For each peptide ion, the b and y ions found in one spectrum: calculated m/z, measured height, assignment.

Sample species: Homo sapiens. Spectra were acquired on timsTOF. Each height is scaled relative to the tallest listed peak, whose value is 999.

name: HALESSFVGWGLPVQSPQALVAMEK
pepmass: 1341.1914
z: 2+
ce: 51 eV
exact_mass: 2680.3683
mz: [986.53, 871.43, 577.30, 1114.53, 478.23, 625.29, 772.36, 928.45, 1397.75, 1284.64, 1510.83]
height: [999, 786, 654, 617, 521, 507, 485, 426, 353, 257, 228]
label: ["y_9", "b_8", "y_5", "b_10", "y_4", "b_6", "b_7", "b_9", "y_13", "b_12", "y_14"]

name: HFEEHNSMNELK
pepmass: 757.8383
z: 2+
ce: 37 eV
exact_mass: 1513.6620
mz: [414.18, 680.28, 285.13, 543.22, 1101.50, 1012.39, 835.40, 1255.48, 389.24, 721.35, 1377.61, 972.46, 1230.54, 881.35]
height: [999, 812, 718, 656, 570, 554, 500, 492, 375, 343, 312, 273, 258, 250]
label: ["b_3", "b_5", "b_2", "b_4", "y_9", "b_8", "y_7", "b_10", "y_3", "y_6", "y_11", "y_8", "y_10", "b_7"]

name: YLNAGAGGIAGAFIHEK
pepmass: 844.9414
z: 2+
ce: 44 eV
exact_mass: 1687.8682
mz: [673.37, 801.43, 590.29, 1042.57, 872.46, 413.21, 744.40, 985.55, 945.48, 277.15, 1099.59, 462.23, 519.26, 888.46, 391.20, 1227.65, 1412.73, 526.30, 817.42, 1170.63, 1276.67, 1163.58, 1298.69]
height: [999, 740, 448, 411, 366, 325, 296, 296, 292, 247, 243, 238, 234, 230, 214, 189, 189, 185, 164, 152, 148, 140, 111]
label: ["y_5", "y_7", "b_6", "y_10", "y_8", "y_3", "y_6", "y_9", "b_11", "b_2", "y_11", "b_4", "b_5", "b_10", "b_3", "y_13", "y_15", "y_4", "b_9", "y_12", "b_14", "b_13", "y_14"]

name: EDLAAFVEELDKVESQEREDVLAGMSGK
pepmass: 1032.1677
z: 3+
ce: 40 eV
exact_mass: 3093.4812
mz: [746.37, 1004.46, 1298.13, 989.48, 1167.04, 429.20, 1175.07, 581.80, 647.30, 818.39, 762.42, 1046.02, 663.35, 500.24, 1232.57]
height: [999, 999, 875, 821, 743, 697, 651, 534, 534, 534, 434, 403, 310, 256, 209]
label: ["b_7", "b_9", "y_23 2+", "y_18 2+", "b_20 2+", "b_4", "y_21 2+", "y_11 2+", "b_6", "y_15 2+", "y_8", "y_19 2+", "y_7", "b_5", "b_11"]

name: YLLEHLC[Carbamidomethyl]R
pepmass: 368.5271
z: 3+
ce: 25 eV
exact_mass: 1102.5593
mz: [470.76, 335.15, 585.29, 414.21, 448.23, 827.42, 714.34]
height: [999, 872, 799, 718, 708, 654, 563]
label: ["y_7 2+", "y_2", "y_4", "y_6 2+", "y_3", "y_6", "y_5"]

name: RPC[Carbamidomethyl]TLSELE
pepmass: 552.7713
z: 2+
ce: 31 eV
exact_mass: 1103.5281
mz: [844.40, 957.48, 515.24, 261.14, 254.16, 414.19, 628.32, 715.36, 948.43, 590.30, 477.22]
height: [999, 731, 632, 560, 345, 286, 221, 193, 184, 171, 115]
label: ["b_7", "b_8", "b_4", "y_2", "b_2", "b_3", "b_5", "b_6", "y_8", "y_5", "y_4"]

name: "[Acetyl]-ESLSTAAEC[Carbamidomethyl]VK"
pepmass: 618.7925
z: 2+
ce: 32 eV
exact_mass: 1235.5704
mz: [372.18, 865.41, 459.21, 259.09, 978.49, 831.37]
height: [999, 953, 898, 779, 760, 385]
label: ["b_3", "y_8", "b_4", "b_2", "y_9", "b_8"]

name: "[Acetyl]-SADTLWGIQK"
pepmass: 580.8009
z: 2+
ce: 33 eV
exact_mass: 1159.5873
mz: [744.44, 960.51, 445.28, 631.36, 773.35, 417.16, 845.49, 316.11, 716.33, 886.43, 275.17, 388.26]
height: [999, 903, 867, 705, 705, 661, 580, 514, 345, 309, 294, 242]
label: ["y_6", "y_8", "y_4", "y_5", "b_7", "b_4", "y_7", "b_3", "b_6", "b_8", "y_2", "y_3"]

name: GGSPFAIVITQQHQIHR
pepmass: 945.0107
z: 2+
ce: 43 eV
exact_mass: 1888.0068
mz: [946.50, 517.24, 1047.54, 818.44, 1160.63, 690.38, 729.39, 1443.82, 1259.70]
height: [999, 688, 598, 581, 467, 344, 311, 287, 254]
label: ["y_7", "b_6", "y_8", "y_6", "y_9", "y_5", "b_8", "y_12", "y_10"]